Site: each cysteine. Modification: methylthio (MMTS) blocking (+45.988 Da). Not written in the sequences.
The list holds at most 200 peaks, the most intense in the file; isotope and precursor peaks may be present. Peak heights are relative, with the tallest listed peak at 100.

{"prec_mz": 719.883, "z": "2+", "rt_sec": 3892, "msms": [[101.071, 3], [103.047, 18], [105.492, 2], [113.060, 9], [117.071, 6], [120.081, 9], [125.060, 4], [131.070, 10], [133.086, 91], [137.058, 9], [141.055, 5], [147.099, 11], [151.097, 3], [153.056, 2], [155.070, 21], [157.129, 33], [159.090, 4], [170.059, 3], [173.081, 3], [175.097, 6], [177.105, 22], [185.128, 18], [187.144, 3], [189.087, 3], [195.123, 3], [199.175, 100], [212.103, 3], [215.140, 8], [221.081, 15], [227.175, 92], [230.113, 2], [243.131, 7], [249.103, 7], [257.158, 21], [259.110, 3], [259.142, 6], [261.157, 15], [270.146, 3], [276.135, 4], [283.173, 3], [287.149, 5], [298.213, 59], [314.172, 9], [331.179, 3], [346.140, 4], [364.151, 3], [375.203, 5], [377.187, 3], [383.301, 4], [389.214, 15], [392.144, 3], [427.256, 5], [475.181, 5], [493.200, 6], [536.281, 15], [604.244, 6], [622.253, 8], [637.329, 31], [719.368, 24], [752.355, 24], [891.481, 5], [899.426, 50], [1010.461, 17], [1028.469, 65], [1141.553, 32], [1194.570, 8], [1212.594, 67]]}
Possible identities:
1. ILAIEFDTFQNK - 0.99
Mods: none
Matched intensity: 51%
Backbone bonds with an ion: 9 of 11
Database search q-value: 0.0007
Specificity: one end was not made by the enzyme
Order not fixed by the main ion series: N11-K12
Peak annotations: y2 (261.157); y3 (389.214); y4 (536.281); y5 (637.329); y6 (752.355); y7 (899.426); y8 (1028.469); y9 (1141.553); y10 (1212.594); b2 (227.175); b3 (298.213); y8-H2O (1010.461); y10-H2O (1194.570); internal-LA (185.128); internal-FQ (276.135); internal-AIE (314.172); internal-FDT-H2O (346.140); internal-FDT (364.151); internal-EFD (392.144); internal-LAIE (427.256); imm(Q) (101.071); imm(F) (120.081)

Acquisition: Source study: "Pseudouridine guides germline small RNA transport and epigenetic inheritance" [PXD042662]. Organism(s): Arabidopsis thaliana. The study asks whether pseudouridine marks inherited germline small RNAs in Arabidopsis and mouse. This proteomics part immunoprecipitates GFP-tagged NHP2, a cofactor of the pseudouridine synthase DKC1, from Arabidopsis plants and compares it with control immunoprecipitations from wild-type Col-0 plants to find interacting proteins such as Argonautes. The sample: extract: anti-GFP immunoprecipitation. Protein cleavage by trypsin. The instrument in this experiment was Orbitrap Exploris 480.